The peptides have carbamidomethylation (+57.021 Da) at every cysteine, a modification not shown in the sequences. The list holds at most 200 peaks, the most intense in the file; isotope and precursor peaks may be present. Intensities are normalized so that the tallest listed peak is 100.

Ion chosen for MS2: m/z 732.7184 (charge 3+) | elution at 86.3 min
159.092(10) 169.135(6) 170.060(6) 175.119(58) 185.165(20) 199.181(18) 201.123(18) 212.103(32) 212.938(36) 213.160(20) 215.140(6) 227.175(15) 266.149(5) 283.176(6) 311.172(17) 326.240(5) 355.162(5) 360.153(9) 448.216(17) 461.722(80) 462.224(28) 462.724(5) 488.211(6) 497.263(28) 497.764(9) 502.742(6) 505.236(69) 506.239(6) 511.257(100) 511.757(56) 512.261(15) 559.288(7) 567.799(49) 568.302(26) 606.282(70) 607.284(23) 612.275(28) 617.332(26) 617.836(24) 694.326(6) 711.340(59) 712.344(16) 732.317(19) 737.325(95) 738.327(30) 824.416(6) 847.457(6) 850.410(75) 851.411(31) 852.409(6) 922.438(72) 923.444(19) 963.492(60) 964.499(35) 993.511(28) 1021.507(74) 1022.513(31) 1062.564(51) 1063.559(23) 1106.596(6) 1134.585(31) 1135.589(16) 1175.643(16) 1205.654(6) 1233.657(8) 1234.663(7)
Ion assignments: y1 = 175.119, y4 = 448.216, y5 = 505.236, y6 = 606.282, y7 = 737.325, y8 = 850.410, y9 = 963.492, y10 = 1062.564, y11 = 1175.643, b5 = 612.275, b6 = 711.340, b8 = 922.438, b8²⁺ = 461.722, b9 = 1021.507, b9²⁺ = 511.257, b10 = 1134.585, b10²⁺ = 567.799, b11 = 1233.657, b11²⁺ = 617.332, y3-NH3 = 360.153, y5-NH3 = 488.211, b9-NH3²⁺ = 502.742, b10-NH3²⁺ = 559.288, a9 = 993.511, a10 = 1106.596, internal VI-CO = 185.165, internal LI-CO = 199.181, internal PN = 212.103, internal VI = 213.160, internal LI = 227.175, internal VPN = 311.172, b8²⁺ iso1 = 462.224, b8²⁺ iso2 = 462.724, y5 iso1 = 506.239, b9²⁺ iso1 = 511.757, b9²⁺ iso2 = 512.261, b10²⁺ iso1 = 568.302, y6 iso1 = 607.284, b11²⁺ iso1 = 617.836, b6 iso1 = 712.344, y7 iso1 = 738.327, y8 iso1 = 851.411, y8 iso2 = 852.409, b8 iso1 = 923.444, y9 iso1 = 964.499, b9 iso1 = 1022.513, y10 iso1 = 1063.559, b10 iso1 = 1135.589, b11 iso1 = 1234.663
Top hit: QDRPDVPNVIVLIMTGASDR (almost certain, 99%)
Calculated monoisotopic mass: 2195.1369 Da | Precursor error: -1.6 ppm | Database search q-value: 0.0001 | Protein's organism: Dreissena polymorpha | Neutral mass: 2195.133 Da | Order not fixed by the main ion series: Q1-D5, P7-N8, A17-D19

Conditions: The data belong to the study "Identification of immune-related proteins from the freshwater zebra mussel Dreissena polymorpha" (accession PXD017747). In terms of species, the sample is from Dreissena polymorpha. Proteins were subjected to digestion with trypsin. What were the spectra measured on? Q Exactive HF.